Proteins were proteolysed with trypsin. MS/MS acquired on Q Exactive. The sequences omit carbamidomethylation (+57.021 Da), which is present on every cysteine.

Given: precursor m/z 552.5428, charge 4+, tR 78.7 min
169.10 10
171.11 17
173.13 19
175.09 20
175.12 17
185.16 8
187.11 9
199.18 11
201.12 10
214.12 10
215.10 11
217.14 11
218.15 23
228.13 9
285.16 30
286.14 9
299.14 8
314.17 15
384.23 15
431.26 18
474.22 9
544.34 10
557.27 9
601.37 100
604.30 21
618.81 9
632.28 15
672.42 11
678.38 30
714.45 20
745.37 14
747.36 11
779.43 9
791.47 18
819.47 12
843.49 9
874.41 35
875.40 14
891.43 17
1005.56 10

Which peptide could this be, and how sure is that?
AMDRASLEKYAQELGLNVAK - 99%

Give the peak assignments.
218.15,y2
431.26,y4
544.34,y5
601.37,y6
714.45,y7
843.49,y8
632.28,b6
745.37,b7
874.41,b8
618.81,b11(2+)
747.36,b13(2+)
201.12,y2-17
175.09,a2
171.11,LG internal
214.12,NV internal
228.13,LN internal
285.16,GLN internal
384.23,GLNV internal